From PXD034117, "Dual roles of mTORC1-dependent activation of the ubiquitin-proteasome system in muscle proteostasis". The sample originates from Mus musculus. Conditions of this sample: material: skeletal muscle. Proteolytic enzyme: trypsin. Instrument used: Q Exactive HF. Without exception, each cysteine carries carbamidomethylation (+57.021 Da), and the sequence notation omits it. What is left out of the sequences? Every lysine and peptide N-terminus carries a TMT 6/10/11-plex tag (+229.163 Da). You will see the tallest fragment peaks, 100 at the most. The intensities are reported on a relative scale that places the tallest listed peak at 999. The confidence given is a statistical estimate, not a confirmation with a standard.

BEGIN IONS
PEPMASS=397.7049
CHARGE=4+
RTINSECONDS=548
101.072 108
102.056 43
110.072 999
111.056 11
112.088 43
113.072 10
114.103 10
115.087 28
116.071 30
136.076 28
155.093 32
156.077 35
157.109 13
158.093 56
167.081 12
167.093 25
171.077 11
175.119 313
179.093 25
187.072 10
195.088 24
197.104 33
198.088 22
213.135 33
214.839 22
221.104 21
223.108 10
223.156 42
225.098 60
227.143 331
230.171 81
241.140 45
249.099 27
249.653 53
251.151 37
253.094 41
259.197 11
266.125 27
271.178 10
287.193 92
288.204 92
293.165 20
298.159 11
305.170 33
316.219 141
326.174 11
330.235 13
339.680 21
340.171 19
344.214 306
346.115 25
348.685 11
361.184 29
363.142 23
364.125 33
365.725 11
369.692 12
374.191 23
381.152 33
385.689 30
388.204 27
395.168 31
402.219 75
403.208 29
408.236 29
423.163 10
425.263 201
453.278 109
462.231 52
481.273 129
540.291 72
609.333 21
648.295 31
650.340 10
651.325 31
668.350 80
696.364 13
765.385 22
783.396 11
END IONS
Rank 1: GGHQSSHQDHLR - near certain, 99%
Chemical formula: C62[13C]4H103N24[15N]O21 | Calculated monoisotopic mass: 1586.7865 Da | Share of listed intensity explained: 74% | Bond coverage: 11 of 11 | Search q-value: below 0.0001 | Stretches of unproven order: none
Fragment ions: 110.072 [immonium H]; 175.119 [y1]; 344.214 [b2]; 425.263 [y3]; 316.219 [a2]; 481.273 [b3]; 453.278 [a3]; 101.072 [immonium Q]; 288.204 [y2]; 287.193 [b1]; 230.171 [cleaved tag]; 668.350 [y5]; 540.291 [y4]; 225.098 [internal SH]; 158.093 [y1-NH3]; 241.140 [b3^2]; 112.088 [immonium R-NH3]; 223.156 [internal HL-CO]; 253.094 [internal DH]; 251.151 [internal HL]; 213.135 [y3^2]; 197.104 [internal SH-CO]; 381.152 [internal HQD]; 305.170 [b4^2]; 651.325 [y5-NH3]; 403.208 [y6^2]; 408.236 [y3-NH3]; 266.125 [internal HQ]; 167.093 [internal GH-CO]; 195.088 [internal GH]; 765.385 [b6-H2O]; 339.680 [b5-H2O^2]; 609.333 [b4]; 340.171 [b5-NH3^2]; 157.109 [y1-H2O]; 696.364 [b5]; 259.197 [a1]; 348.685 [b5^2]; 783.396 [b6]; 271.178 [y2-NH3]; 650.340 [y5-H2O]